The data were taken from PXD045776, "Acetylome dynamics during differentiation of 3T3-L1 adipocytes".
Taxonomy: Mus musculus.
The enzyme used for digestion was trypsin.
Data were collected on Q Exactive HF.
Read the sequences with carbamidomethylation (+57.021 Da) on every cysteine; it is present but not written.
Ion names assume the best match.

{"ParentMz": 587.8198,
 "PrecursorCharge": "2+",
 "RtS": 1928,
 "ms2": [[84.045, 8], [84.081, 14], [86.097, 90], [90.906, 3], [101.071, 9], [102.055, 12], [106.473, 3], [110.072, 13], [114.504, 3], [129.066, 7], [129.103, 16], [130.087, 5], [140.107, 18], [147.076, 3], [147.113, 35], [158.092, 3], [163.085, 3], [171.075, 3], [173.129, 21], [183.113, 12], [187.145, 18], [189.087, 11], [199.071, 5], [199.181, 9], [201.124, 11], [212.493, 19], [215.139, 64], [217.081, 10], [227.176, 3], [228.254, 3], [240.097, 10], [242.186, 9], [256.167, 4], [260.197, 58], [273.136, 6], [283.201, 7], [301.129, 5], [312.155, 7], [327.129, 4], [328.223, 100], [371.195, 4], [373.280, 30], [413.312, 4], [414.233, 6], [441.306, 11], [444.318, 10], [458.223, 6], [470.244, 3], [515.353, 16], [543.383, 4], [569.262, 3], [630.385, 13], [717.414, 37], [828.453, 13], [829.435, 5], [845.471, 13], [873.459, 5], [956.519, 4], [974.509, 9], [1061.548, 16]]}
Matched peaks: immonium L/I at 86.10, y2 at 260.20, y6 at 717.41, y1 at 147.11, a2 at 173.13, y9 at 1061.55, y1-H2O at 129.10, y4 at 515.35, immonium K-NH3 at 84.08, y7-NH3 at 828.45, y7 at 845.47, y5 at 630.39, b2-H2O at 183.11, immonium E at 102.06, b2 at 201.12, internal-SE-CO at 189.09, y3 at 444.32, internal-SE at 217.08, y8 at 974.51, y2-H2O at 242.19, immonium Q at 101.07, immonium E-H2O at 84.05, b3-H2O at 312.16, y7-H2O++ at 414.23, b4 at 458.22, internal-SE-H2O at 199.07, y1-NH3 at 130.09, internal-DAK(prop) at 371.20, internal-AK(prop) at 256.17
Putative IDs: {"ISEQSDAK(prop)LK": "fairly high, 90%"}
Modified residues: propionylation on K8 | Elemental formula: C50H87N13O19 | Precursor error: +0.8 ppm | Intensity explained: 56% | Organism: Mus musculus | Measured neutral mass: 1173.625 Da | Order taken from the database: none